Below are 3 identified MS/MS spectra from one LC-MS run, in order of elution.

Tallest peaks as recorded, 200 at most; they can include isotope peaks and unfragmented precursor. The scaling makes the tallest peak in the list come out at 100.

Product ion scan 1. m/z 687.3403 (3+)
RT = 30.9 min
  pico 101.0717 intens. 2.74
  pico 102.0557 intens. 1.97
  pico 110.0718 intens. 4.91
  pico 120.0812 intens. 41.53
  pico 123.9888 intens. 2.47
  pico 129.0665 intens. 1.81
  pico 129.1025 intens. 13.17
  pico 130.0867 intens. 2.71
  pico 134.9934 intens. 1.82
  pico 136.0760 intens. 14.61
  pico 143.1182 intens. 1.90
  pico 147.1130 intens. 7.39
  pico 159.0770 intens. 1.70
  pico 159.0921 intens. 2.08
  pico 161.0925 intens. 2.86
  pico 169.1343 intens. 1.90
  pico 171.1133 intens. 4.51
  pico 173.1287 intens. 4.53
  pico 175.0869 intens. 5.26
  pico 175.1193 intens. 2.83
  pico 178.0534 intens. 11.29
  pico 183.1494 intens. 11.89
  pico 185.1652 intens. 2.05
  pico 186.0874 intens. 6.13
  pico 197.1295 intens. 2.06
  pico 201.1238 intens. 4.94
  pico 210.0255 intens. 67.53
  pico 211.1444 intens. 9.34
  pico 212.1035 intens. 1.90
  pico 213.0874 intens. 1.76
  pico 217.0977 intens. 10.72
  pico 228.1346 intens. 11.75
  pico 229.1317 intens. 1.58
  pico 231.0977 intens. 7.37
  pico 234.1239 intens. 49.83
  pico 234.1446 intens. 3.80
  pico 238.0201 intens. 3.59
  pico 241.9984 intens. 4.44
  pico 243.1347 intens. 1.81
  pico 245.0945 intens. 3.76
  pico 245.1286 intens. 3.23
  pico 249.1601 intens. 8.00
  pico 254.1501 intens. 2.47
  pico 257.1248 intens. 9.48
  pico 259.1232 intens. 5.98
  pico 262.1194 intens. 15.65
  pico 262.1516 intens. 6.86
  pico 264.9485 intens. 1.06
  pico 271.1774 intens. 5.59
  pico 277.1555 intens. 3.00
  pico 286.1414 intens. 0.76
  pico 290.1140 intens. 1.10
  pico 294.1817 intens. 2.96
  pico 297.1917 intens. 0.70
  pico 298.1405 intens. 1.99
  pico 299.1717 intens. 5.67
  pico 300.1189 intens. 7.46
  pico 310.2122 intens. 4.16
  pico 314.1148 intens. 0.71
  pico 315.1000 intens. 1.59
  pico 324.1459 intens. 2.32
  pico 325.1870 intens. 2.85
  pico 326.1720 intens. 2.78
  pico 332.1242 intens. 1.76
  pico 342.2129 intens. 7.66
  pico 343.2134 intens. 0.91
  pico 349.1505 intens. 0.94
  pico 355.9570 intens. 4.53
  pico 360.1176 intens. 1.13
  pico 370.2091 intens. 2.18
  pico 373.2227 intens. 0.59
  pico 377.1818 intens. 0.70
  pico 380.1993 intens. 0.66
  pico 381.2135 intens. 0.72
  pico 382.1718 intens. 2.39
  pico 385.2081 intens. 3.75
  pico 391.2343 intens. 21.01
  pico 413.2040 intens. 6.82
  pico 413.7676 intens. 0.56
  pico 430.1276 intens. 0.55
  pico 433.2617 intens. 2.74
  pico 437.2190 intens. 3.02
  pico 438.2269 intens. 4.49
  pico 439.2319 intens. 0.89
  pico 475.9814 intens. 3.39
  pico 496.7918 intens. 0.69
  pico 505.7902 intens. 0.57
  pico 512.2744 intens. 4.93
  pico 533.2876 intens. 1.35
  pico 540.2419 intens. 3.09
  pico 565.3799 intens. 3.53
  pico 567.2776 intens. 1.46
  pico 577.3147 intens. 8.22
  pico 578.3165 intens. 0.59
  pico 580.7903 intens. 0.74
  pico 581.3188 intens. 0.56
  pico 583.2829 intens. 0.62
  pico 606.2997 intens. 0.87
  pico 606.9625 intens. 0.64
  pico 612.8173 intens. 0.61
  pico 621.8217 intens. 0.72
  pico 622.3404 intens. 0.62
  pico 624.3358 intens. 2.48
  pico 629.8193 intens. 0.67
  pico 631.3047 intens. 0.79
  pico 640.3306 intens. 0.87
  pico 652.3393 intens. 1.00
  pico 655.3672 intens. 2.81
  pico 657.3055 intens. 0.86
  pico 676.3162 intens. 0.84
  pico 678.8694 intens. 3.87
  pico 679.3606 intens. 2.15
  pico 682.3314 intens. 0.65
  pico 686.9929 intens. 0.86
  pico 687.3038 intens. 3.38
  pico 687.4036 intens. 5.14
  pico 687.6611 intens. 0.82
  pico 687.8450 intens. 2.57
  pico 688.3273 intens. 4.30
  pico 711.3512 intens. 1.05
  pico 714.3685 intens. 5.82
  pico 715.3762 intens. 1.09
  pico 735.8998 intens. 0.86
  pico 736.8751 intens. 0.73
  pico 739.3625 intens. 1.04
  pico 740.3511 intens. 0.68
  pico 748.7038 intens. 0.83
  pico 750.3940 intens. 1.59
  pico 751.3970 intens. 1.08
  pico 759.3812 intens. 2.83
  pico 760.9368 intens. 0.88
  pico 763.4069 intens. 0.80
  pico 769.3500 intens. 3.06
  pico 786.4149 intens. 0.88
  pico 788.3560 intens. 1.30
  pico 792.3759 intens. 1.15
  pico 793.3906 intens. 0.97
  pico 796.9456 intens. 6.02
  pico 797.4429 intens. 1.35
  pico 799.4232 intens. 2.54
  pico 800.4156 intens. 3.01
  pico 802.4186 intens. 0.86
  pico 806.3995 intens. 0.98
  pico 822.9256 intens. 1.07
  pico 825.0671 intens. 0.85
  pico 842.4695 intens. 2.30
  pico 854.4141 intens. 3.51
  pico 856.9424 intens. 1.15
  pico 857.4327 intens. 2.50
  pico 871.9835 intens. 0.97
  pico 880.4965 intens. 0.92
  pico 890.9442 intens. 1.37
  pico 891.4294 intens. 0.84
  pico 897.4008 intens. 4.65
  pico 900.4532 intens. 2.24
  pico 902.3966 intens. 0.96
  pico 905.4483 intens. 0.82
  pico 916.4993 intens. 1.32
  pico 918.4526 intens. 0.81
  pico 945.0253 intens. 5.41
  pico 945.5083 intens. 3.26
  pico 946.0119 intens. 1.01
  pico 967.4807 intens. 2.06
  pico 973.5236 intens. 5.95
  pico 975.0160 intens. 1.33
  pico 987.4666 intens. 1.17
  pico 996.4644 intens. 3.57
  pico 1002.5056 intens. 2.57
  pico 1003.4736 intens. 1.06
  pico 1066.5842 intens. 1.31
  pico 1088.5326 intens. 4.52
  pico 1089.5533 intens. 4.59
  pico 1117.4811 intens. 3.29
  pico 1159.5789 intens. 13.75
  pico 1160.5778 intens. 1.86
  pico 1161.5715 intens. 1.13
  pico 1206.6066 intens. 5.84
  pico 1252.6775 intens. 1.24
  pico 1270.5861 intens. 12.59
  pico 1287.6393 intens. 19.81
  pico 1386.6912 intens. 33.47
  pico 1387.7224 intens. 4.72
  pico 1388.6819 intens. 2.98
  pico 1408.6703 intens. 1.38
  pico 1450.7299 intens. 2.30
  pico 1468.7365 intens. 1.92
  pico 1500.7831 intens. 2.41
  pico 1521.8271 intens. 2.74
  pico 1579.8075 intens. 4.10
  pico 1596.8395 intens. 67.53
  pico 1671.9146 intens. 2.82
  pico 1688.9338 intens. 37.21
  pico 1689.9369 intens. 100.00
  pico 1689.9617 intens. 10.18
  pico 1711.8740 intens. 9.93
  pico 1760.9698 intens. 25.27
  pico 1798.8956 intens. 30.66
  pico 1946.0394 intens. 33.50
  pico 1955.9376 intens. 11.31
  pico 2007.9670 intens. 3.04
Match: NFSDPIVQADMKHWPFK (confidence 99%)
Modified residues: none; Bond coverage: 14 of 16
Labelled peaks: 147.1130 y1 +K, 294.1817 y2 +F, 391.2343 y3 +P, 577.3147 y4 +W, 714.3685 y5 +H, 842.4695 y6 +K, 1088.5326 y8 +DM, 1159.5789 y9 +A, 1287.6393 y10 +Q, 1386.6912 y11 +V, 750.3940 y12++ +I, 1596.8395 y13 +P, 1711.8740 y14 +D, 1798.8956 y15 +S, 262.1194 b2 +NF, 349.1505 b3 +S, 129.1025 y1-H2O, 130.0867 y1-NH3, 277.1555 y2-NH3, 373.2227 y3-H2O, 1579.8075 y13-NH3, 890.9442 y15-H2O++, 891.4294 y15-NH3++, 245.0945 b2-NH3, 332.1242 b3-NH3, 234.1239 a2, 299.1717 int VQA, 300.1189 int SDP, 310.2122 int PIV, 326.1720 int DPI, 413.2040 int SDPI, 583.2829 int MKHW, 624.3358 int PIVQAD, 101.0717 Imm-Q, 110.0718 Imm-H, 120.0812 Imm-F, 159.0921 Imm-W, 578.3165 y4 isotope, 715.3762 y5 isotope, 1160.5778 y9 isotope, 1161.5715 y9 2nd isotope

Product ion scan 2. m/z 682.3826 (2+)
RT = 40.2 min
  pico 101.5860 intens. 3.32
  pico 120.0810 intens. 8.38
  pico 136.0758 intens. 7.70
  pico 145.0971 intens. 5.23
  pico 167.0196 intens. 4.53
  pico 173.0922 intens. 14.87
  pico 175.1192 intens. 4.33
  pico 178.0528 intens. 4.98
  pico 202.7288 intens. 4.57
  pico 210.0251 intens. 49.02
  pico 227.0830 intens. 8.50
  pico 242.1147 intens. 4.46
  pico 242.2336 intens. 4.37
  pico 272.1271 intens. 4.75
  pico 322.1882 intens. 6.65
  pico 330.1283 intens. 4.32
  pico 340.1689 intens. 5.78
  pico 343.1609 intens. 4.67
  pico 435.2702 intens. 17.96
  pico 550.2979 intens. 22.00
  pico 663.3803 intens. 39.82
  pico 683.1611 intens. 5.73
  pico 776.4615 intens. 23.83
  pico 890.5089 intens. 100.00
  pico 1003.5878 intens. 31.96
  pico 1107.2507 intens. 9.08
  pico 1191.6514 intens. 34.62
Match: ATSTLNLLDIFR (confidence 99%)
Modified residues: none; Bond coverage: 9 of 11
Labelled peaks: 175.1192 y1 +R, 322.1882 y2 +F, 435.2702 y3 +I, 550.2979 y4 +D, 663.3803 y5 +L, 776.4615 y6 +L, 890.5089 y7 +N, 1003.5878 y8 +L, 1191.6514 y10 +ST, 173.0922 b2 +AT, 242.1147 b3-H2O, 343.1609 b4-H2O, 145.0971 a2, 120.0810 Imm-F

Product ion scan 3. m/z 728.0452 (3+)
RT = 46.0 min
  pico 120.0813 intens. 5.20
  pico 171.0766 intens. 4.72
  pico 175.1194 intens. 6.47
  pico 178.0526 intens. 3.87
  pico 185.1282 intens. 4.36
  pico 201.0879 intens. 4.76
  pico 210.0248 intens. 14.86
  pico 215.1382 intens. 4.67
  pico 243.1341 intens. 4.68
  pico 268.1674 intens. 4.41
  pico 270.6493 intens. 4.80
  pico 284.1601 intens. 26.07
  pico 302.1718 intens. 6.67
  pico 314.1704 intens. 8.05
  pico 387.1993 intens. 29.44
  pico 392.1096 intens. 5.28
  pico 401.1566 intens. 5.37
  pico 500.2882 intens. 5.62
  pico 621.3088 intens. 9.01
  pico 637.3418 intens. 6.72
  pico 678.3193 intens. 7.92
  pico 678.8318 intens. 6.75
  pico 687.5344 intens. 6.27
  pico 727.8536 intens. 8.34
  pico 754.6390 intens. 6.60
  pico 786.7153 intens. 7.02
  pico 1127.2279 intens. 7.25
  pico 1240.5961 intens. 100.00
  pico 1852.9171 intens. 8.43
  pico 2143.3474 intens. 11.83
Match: STLLEALVDPFDMLHIPDR (confidence 90%)
Modified residues: none; Bond coverage: 6 of 18
Labelled peaks: 175.1194 y1 +R, 387.1993 y3 +PD, 500.2882 y4 +I, 637.3418 y5 +H, 678.3193 y11++, 302.1718 b3 +STL, 171.0766 b2-H2O, 284.1601 b3-H2O, 185.1282 int AL, 201.0879 int EA, 215.1382 int TL, 243.1341 int LE, 314.1704 int LEA, 120.0813 Imm-F

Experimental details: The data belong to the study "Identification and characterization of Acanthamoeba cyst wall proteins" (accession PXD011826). This sample is of Acanthamoeba castellanii str. Neff origin. Proteomic identification of cyst wall proteins of Acanthamoeba castellanii from purified mature cyst walls. Biological replicates were digested in solution or in gel with trypsin or chymotrypsin and analysed by LC-MS/MS to identify lectin families. Cysts bead-beaten, cyst walls purified on Percoll gradient and membrane filtration, reduced, alkylated, trypsin or chymotrypsin digestion; C18 nanoUPLC, 2-40% ACN gradient 40 or 90 min, Q Exactive or Q Exactive HF, data-dependent. The sample: strain: Neff; material: purified mature cyst walls. enzyme=trypsin.